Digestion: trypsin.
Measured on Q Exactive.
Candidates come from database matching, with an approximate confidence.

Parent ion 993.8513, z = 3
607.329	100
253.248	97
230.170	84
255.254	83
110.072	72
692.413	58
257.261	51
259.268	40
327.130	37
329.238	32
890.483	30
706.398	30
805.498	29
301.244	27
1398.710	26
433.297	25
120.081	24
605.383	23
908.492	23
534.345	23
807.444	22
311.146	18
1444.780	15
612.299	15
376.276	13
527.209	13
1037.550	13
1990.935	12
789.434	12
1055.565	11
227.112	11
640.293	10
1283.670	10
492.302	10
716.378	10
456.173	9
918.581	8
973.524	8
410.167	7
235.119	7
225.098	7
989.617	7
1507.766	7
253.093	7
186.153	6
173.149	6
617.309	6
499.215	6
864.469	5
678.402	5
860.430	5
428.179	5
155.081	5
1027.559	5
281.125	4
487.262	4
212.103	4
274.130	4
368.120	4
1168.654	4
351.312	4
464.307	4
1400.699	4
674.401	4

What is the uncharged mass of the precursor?
2978.532 Da, obtained as 3 × (m/z − 1.00728).

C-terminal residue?
K = lysine.

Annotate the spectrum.
376.276 y1, 433.297 y2, 534.345 y3, 605.383 y4, 692.413 y5, 805.498 y6, 918.581 y7, 989.617 y8, 1444.780 y13, 329.238 b1, 492.302 b2, 607.329 b3, 706.398 b4, 807.444 b5, 908.492 b6, 1055.565 b7, 1168.654 b8, 1283.670 b9, 1398.710 b10, 1990.935 b16, 674.401 y5-H2O, 789.434 b5-H2O, 890.483 b6-H2O, 1037.550 b7-H2O, 301.244 a1, 464.307 a2, 678.402 a4, 1027.559 a7, 155.081 internal PG, 212.103 internal PGG, 225.098 internal DH-CO, 235.119 internal HP, 253.093 internal DH, 327.130 internal PGGD, 368.120 internal DDH, 456.173 internal PGGDE, 527.209 internal PGGDEA, 110.072 imm H, 120.081 imm F, 230.170 tag ion

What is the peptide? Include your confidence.
(+229.16)-VYDVTTFLDDHPGGDEALLSATGK(+229.16)
P(correct): 99%

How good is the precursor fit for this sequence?
Theoretical m/z = 993.8499, thus error = +1.4 ppm.